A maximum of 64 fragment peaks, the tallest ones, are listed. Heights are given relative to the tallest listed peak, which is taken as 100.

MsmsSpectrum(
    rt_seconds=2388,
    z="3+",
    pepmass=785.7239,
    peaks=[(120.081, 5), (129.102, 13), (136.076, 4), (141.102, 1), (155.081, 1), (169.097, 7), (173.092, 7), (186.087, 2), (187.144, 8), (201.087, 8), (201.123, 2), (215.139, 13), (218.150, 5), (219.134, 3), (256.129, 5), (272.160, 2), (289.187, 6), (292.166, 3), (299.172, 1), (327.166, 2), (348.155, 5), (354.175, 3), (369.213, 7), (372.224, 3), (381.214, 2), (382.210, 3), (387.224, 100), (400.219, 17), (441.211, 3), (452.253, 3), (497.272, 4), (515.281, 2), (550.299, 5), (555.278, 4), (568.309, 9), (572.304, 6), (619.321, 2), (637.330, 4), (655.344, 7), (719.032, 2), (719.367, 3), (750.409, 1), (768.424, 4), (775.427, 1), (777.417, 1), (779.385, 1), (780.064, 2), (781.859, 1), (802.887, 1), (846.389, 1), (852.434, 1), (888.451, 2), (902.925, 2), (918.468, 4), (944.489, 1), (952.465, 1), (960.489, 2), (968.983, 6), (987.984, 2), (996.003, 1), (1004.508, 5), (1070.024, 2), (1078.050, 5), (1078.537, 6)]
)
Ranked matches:
1) AEFATGNDRKEAAENSLVAYKA (high, 90%)
Molecular formula: C101H159N29O36
From protein: 14-3-3 protein epsilon (YWHAE, P62258)
Precursor neutral mass: 2354.150 Da
Stretches of unproven order: A1-E2, G6-D8, R9-S16, K21-A22
Assignments: y(2) at 218.15, y(3) at 381.21, y(4) at 452.25, y(14)++ at 775.43, y(17)++ at 918.47, y(18)++ at 968.98, y(19)++ at 1004.51, y(20)++ at 1078.05, y(20)+++ at 719.03, b(2) at 201.09, b(3) at 348.16, b(16)++ at 846.39, b(17)++ at 902.93, b(18)++ at 952.47, b(19)++ at 987.98, y(2)-NH3 at 201.12, y(18)-NH3++ at 960.49, y(19)-NH3++ at 996.00, a(2) at 173.09, internal KEAA at 400.22, imm(F) at 120.08, imm(Y) at 136.08, y(20)+++ 13C at 719.37

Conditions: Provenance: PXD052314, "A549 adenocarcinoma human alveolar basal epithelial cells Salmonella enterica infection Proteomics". Organisms in this study: Escherichia coli and Homo sapiens. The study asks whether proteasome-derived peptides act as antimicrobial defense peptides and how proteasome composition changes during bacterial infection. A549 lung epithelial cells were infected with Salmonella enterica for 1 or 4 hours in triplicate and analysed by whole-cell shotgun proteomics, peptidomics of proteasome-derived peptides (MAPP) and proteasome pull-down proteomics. The sample: strain: A549; material: cells. Measurement was carried out with no protease digestion. Instrument used: Orbitrap Exploris 480. Fragmentation used: HCD.